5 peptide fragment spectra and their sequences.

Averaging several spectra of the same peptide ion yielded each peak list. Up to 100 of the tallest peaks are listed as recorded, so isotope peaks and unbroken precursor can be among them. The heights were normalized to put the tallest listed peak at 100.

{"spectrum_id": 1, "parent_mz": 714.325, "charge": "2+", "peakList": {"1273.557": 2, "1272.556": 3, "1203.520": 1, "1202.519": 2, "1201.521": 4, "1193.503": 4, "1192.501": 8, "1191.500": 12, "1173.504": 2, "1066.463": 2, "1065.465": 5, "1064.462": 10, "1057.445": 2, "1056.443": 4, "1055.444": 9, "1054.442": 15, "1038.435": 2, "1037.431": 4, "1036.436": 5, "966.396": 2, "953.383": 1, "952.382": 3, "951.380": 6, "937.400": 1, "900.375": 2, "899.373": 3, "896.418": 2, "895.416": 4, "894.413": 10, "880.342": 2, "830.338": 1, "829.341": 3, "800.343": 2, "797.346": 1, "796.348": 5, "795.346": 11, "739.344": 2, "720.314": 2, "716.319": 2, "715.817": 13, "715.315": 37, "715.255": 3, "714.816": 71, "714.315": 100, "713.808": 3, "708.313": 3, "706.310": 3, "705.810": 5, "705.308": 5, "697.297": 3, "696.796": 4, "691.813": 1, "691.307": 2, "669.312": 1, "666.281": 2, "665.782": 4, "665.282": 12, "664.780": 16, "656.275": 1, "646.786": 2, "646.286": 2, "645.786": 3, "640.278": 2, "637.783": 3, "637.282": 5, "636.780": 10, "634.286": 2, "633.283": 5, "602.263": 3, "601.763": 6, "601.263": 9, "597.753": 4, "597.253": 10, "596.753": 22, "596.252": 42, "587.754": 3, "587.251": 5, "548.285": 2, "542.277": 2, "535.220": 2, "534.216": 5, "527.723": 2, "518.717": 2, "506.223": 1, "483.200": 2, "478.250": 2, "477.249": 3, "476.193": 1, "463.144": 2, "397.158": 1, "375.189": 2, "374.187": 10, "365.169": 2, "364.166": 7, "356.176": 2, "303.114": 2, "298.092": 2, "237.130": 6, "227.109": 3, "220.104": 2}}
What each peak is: 227.109 (y2); 237.130 (b2); 298.092 (int. HC(+57.02)); 356.176 (b3-H2O); 364.166 (y3); 365.169 (y3 isotope); 374.187 (b3); 375.189 (b3 isotope); 397.158 (int. HC(+57.02)V); 476.193 (b8 2+); 477.249 (y4); 478.250 (y4 isotope); 506.223 (a4); 518.717 (y9-H2O 2+); 527.723 (y9 2+); 534.216 (b4); 535.220 (b4 isotope); 548.285 (y5); 587.251 (y10-H2O 2+); 587.754 (y10-H2O 2+ isotope); 596.252 (y10 2+); 596.753 (y10 2+ isotope); 597.253 (y10 2+ 2nd isotope); 597.753 (y10 2+ 3rd isotope); 601.263 (b10 2+); 601.763 (b10 2+ isotope); 602.263 (b10 2+ 2nd isotope); 633.283 (b5); 634.286 (b5 isotope); 636.780 (b11 2+); 637.282 (b11 2+ isotope); 637.783 (b11 2+ 2nd isotope); 664.780 (y11 2+); 665.282 (y11 2+ isotope); 665.782 (y11 2+ 2nd isotope); 666.281 (y11 2+ 3rd isotope); 705.308 (p-H2O 2+); 705.810 (p-H2O 2+ isotope); 706.310 (p-H2O 2+ 2nd isotope); 708.313 (y6); 714.315 (p 2+); 714.816 (p 2+ isotope); 715.315 (p 2+ 2nd isotope); 715.817 (p 2+ 3rd isotope); 720.314 (b6); 795.346 (y7); 796.348 (y7 isotope); 797.346 (y7 2nd isotope); 880.342 (b7); 894.413 (y8); 895.416 (y8 isotope); 896.418 (y8 2nd isotope); 951.380 (b8); 952.382 (b8 isotope); 953.383 (b8 2nd isotope); 1036.436 (y9-H2O); 1037.431 (y9-H2O isotope); 1038.435 (y9-H2O 2nd isotope); 1054.442 (y9); 1055.444 (y9 isotope); 1056.443 (y9 2nd isotope); 1057.445 (y9 3rd isotope); 1064.462 (b9); 1065.465 (b9 isotope); 1066.463 (b9 2nd isotope); 1191.500 (y10); 1192.501 (y10 isotope); 1193.503 (y10 2nd isotope); 1201.521 (b10); 1202.519 (b10 isotope); 1203.520 (b10 2nd isotope); 1272.556 (b11); 1273.557 (b11 isotope)
Interpretation: VHHC(+57.02)VSC(+57.02)AIHAH [99%]
Elemental formula: C59H90N22O16S2
Share of listed intensity explained: 91%

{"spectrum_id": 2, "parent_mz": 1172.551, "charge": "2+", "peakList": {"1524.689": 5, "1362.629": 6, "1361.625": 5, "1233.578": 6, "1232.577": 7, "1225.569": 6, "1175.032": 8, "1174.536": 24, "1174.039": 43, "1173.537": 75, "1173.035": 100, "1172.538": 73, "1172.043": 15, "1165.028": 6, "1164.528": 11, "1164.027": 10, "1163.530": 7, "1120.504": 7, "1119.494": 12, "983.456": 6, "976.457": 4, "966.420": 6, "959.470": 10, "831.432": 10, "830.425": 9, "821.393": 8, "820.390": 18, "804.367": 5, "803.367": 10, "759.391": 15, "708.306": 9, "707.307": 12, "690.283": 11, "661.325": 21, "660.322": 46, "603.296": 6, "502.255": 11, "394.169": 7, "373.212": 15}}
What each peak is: 373.212 (y3); 394.169 (b3); 502.255 (y4); 603.296 (y5); 660.322 (y6); 661.325 (y6 isotope); 690.283 (b6-NH3); 707.307 (b6); 708.306 (b6 isotope); 759.391 (y7); 803.367 (b7-NH3); 804.367 (b7-NH3 isotope); 820.390 (b7); 821.393 (b7 isotope); 830.425 (y8); 959.470 (y9); 966.420 (b8-NH3); 983.456 (b8); 1119.494 (y10); 1120.504 (y10 isotope); 1163.530 (p-H2O 2+); 1164.027 (p-H2O 2+ isotope); 1164.528 (p-H2O 2+ 2nd isotope); 1165.028 (p-H2O 2+ 3rd isotope); 1172.538 (p 2+); 1173.035 (p 2+ isotope); 1173.537 (p 2+ 2nd isotope); 1174.039 (p 2+ 3rd isotope); 1225.569 (b10); 1232.577 (y11); 1233.578 (y11 isotope); 1361.625 (y12); 1362.629 (y12 isotope); 1524.689 (y13)
Interpretation: YMVANQLYELC(+57.02)EAVGTEPTR [99%]
Elemental formula: C101H158N26O34S2
Share of listed intensity explained: 91%

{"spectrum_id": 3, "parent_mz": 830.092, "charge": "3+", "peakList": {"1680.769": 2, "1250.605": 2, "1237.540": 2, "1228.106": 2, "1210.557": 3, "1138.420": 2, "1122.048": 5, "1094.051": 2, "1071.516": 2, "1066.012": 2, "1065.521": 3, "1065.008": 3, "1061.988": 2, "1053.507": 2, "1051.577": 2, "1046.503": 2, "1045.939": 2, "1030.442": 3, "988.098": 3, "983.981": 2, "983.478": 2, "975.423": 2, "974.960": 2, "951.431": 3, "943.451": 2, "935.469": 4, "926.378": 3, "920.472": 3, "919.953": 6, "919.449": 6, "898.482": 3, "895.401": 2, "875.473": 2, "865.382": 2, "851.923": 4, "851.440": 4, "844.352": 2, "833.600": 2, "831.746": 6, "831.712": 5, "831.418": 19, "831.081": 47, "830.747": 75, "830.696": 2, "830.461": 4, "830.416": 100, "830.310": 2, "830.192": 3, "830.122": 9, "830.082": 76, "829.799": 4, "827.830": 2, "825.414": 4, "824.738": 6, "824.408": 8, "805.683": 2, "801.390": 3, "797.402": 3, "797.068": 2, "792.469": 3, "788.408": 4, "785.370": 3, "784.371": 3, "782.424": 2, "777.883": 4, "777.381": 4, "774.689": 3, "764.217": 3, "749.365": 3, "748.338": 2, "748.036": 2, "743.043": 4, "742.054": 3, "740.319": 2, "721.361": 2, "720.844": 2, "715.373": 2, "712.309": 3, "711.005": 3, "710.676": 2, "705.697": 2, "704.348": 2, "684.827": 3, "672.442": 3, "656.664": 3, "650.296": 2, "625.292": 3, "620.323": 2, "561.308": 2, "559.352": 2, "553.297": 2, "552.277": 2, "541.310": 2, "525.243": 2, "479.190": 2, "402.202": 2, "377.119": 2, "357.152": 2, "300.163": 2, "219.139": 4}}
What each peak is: 552.277 (int. FLYQ); 553.297 (y10-H2O 2+); 559.352 (y5); 672.442 (y6); 720.844 (y13 2+); 748.036 (y19 3+); 777.381 (y14 2+); 777.883 (y14 2+ isotope); 788.408 (b6); 792.469 (y7-NH3); 797.068 (y20 3+); 797.402 (y20 3+ isotope); 824.408 (p-NH3 3+); 824.738 (p-NH3 3+ isotope); 830.082 (p 3+); 919.449 (y16 2+); 919.953 (y16 2+ isotope); 935.469 (b7); 974.960 (y17-NH3 2+); 983.478 (y17 2+); 983.981 (y17 2+ isotope); 1065.008 (y18 2+); 1065.521 (y18 2+ isotope); 1066.012 (y18 2+ 2nd isotope); 1122.048 (b19 2+); 1250.605 (b10)
Interpretation: VFLYQHFLSDDEANHLISLAR [99%]
Elemental formula: C114H170N30O33
Share of listed intensity explained: 27%

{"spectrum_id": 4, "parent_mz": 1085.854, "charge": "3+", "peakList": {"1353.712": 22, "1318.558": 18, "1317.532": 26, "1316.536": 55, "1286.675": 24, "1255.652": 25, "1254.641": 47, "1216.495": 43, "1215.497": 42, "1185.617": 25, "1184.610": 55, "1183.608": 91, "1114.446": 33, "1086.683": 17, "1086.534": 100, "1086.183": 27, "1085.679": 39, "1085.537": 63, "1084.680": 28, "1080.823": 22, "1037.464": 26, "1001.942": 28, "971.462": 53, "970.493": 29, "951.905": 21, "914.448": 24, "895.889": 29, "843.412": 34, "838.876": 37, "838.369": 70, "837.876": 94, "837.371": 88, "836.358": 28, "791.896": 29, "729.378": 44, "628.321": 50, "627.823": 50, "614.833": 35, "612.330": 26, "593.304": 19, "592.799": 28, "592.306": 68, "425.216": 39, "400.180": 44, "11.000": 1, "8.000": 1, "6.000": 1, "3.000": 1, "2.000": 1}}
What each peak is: 400.180 (int. AVND); 425.216 (y3); 628.321 (b6); 836.358 (y6); 837.371 (y13 2+); 837.876 (y13 2+ isotope); 838.369 (y13 2+ 2nd isotope); 838.876 (y13 2+ 3rd isotope); 951.905 (y15 2+); 971.462 (b9); 1114.446 (y8); 1183.608 (b11); 1184.610 (b11 isotope); 1185.617 (b11 2nd isotope); 1215.497 (y9); 1216.495 (y9 isotope); 1254.641 (b12); 1255.652 (b12 isotope); 1316.536 (y10); 1317.532 (y10 isotope); 1353.712 (b13)
Interpretation: VALQSEDVELVAVNDPFITTDYM(+15.99)TYMFK [85%] / VALQSEDVELVAVNDPFITTDYMTYM(+15.99)FK [5%]
Elemental formula: C147H223N31O48S2
Share of listed intensity explained: 55%

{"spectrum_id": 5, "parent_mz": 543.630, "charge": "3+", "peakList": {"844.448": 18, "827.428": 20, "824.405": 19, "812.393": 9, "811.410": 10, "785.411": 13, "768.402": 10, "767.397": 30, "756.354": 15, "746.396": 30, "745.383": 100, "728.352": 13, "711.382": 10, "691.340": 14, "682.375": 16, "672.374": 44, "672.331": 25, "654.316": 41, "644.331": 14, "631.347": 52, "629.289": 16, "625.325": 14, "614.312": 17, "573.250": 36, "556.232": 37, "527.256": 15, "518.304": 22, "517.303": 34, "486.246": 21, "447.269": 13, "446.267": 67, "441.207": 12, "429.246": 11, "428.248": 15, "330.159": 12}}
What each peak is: 330.159 (int. TID); 428.248 (y4-H2O); 446.267 (y4); 447.269 (y4 isotope); 517.303 (y5); 518.304 (y5 isotope); 573.250 (b5); 614.312 (y6-NH3); 631.347 (y6); 644.331 (a6); 654.316 (b6-H2O); 672.331 (b6); 728.352 (y7-NH3); 745.383 (y7); 746.396 (y7 isotope); 767.397 (b7-H2O); 768.402 (b7-H2O isotope); 785.411 (b7); 827.428 (y8-NH3); 844.448 (y8)
Interpretation: WGTIDVLVNNAGITR [99%]
Elemental formula: C72H117N21O22
Share of listed intensity explained: 69%

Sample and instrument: The sample is from Zea mays. Fragment ions were generated by CID.